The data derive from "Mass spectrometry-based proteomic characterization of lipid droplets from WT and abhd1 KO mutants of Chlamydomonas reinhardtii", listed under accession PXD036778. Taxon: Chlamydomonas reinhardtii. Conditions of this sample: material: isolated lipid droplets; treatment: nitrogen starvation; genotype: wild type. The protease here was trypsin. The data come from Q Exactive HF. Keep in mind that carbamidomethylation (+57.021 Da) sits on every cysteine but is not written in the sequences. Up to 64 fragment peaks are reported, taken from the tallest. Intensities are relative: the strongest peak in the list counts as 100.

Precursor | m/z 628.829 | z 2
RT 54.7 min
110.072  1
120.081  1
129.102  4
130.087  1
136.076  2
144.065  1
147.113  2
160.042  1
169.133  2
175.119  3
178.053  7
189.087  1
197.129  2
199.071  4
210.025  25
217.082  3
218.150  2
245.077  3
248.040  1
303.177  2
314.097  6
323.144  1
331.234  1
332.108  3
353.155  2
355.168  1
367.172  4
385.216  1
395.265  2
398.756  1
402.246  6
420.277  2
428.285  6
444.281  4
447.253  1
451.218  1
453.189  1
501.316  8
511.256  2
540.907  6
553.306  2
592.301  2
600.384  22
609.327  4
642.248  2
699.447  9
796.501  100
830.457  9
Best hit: DTDEPVVVVAGR, almost certain, 99%
Modifications: none
Elemental formula: C53H89N15O20
Calculated mass: 1255.6408 Da
Intensity explained: 64%
Backbone bonds with an ion: 9 of 11
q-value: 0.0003
Protein: peptidylprolyl isomerase (CHLRE_02g092250v5, A0A2K3E1B6)
Protein's organism: Chlamydomonas reinhardtii
Neutral mass: 1255.643 Da
Residues the ladder does not order: D1-T2, A10-G11
Ion assignments:
mz,ion
169.133,internal PV-CO
175.119,y1
189.087,a2
197.129,internal PV
199.071,b2-H2O
217.082,b2
245.077,internal DE
303.177,y3
314.097,b3-H2O
332.108,b3
385.216,y4-NH3
395.265,internal PVVV
398.756,y8(2+)
402.246,y4
501.316,y5
600.384,y6
699.447,y7
796.501,y8